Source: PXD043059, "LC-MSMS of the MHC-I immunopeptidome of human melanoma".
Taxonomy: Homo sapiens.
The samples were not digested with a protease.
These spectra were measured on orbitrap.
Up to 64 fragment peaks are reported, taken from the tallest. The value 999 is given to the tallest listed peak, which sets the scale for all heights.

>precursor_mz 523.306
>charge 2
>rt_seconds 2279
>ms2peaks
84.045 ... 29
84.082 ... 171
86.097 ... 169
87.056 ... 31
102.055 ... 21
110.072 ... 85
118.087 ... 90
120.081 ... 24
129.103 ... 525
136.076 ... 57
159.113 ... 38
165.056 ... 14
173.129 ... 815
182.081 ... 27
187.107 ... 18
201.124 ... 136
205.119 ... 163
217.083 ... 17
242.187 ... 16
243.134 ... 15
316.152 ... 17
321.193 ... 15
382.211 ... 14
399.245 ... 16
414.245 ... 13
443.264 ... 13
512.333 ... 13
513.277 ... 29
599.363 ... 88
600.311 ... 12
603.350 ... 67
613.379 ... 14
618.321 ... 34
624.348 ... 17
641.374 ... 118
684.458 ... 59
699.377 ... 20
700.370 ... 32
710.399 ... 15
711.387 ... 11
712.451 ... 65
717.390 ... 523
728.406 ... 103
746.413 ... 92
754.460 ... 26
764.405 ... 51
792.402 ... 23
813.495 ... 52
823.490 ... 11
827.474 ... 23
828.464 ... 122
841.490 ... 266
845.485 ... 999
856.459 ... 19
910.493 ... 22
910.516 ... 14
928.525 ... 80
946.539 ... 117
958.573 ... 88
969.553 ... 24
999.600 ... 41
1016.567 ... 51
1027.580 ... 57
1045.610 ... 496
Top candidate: SLKNRIESV 0.99
PTMs: none
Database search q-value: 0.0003
Source protein: Rho GTPase-activating protein 11A (ARHGAP11A, Q6P4F7)
Location: 469-477
Order not fixed by the main ion series: none
Peak labels: 118.09 -> y1, 205.12 -> y2, 603.35 -> y5, 717.39 -> y6, 845.49 -> y7, 958.57 -> y8, 201.12 -> b2, 443.26 -> b4, 599.36 -> b5, 712.45 -> b6, 841.49 -> b7, 928.53 -> b8, 187.11 -> y2-H2O, 316.15 -> y3-H2O, 699.38 -> y6-H2O, 700.37 -> y6-NH3, 827.47 -> y7-H2O, 828.46 -> y7-NH3, 414.25 -> y7-H2O^2, 823.49 -> b7-H2O, 910.52 -> b8-H2O, 173.13 -> a2, 684.46 -> a6, 813.50 -> a7, 1045.61 -> precursor, 217.08 -> internal ES, 242.19 -> internal LK, 243.13 -> internal IE, 399.25 -> internal KNR, 512.33 -> internal LKNR, 513.28 -> internal NRIE, 84.05 -> E-H2O immonium, 84.08 -> K-NH3 immonium, 86.10 -> L/I immonium, 87.06 -> N immonium, 102.06 -> E immonium